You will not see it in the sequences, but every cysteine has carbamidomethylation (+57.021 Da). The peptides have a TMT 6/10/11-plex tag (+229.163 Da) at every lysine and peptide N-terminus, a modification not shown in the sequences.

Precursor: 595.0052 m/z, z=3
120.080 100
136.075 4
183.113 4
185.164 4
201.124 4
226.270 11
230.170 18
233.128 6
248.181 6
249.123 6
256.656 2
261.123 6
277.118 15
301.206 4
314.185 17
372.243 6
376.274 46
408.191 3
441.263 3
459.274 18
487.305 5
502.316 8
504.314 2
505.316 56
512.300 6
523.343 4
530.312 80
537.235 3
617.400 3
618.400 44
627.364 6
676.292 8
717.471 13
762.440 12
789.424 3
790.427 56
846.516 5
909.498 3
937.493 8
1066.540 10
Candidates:
1. AASAPYFEVLEK (0.99)
PTMs: only the fixed ones | Monoisotopic mass: 1781.9969 Da | Explained intensity: 87% | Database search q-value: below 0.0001 | From protein: Gamma-tubulin complex component 2 (TUBGCP2, Q9BSJ2) | Protein positions: 382-393 | Organism: Homo sapiens | Residues whose order the peaks leave open: none
Explained peaks: 120.080 -> Imm-F, 530.312 -> b4, 790.427 -> b6, 505.316 -> y2, 376.274 -> y1, 618.400 -> y3, 230.170 -> whole tag, 459.274 -> b3, 277.118 -> FE internal, 717.471 -> y4, 1066.540 -> b8, 502.316 -> a4, 937.493 -> b7, 233.128 -> PY-CO internal, 512.300 -> b4-H2O, 627.364 -> b5, 261.123 -> PY internal, 372.243 -> b2, 249.123 -> FE-CO internal, 846.516 -> y5, 487.305 -> y2-H2O, 301.206 -> b1, 136.075 -> Imm-Y, 441.263 -> b3-H2O, 909.498 -> a7, 537.235 -> PYFE internal, 408.191 -> PYF internal

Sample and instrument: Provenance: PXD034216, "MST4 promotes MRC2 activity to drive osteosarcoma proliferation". Sample from Homo sapiens. Sample conditions: strain: SaOS-2; material: osteosarcoma cells; tmt mix: MST4 overexpression and empty vector control, three replicates each. Proteins were subjected to digestion with trypsin. Note that the data were acquired on Orbitrap Fusion with HCD fragmentation.